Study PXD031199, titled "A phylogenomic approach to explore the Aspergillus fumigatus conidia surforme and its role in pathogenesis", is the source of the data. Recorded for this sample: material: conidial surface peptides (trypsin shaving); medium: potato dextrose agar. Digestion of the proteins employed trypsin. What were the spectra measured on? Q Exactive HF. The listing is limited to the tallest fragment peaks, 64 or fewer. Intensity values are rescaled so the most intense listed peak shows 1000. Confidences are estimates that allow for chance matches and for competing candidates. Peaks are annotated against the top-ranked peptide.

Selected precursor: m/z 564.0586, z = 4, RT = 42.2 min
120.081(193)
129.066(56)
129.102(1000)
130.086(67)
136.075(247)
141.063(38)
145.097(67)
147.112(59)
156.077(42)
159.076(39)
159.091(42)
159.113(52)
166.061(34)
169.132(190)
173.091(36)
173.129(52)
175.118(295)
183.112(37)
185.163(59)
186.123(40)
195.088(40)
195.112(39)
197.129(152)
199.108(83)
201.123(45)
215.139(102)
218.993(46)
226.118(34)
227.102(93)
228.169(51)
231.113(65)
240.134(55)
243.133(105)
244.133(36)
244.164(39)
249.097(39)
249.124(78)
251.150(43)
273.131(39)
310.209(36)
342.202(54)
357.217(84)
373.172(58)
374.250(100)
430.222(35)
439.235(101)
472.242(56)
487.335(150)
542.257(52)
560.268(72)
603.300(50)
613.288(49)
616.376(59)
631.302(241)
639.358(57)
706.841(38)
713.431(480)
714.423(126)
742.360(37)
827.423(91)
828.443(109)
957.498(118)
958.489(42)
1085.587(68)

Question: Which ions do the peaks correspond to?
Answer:
m/z 175.118: y1
m/z 374.250: y3
m/z 487.335: y4
m/z 616.376: y5
m/z 713.431: y6
m/z 357.217: y6 2+
m/z 957.498: y8
m/z 1085.587: y9
m/z 560.268: b6
m/z 631.302: b7
m/z 827.423: b9
m/z 542.257: b6-H2O
m/z 613.288: b7-H2O
m/z 310.209: internal PVI
m/z 342.202: internal VIE
m/z 373.172: internal KED
m/z 472.242: internal VKED

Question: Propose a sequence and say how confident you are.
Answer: KTADGSAPVIEVKEDPELAKR
Reliability: high
Runners-up: none close

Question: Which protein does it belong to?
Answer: RNA polymerase-associated protein LEO1 (IFM46972_08857, A0A8H3S3Z4, Aspergillus udagawae), residues 276 to 296; it is shared, with other genes numbering 4.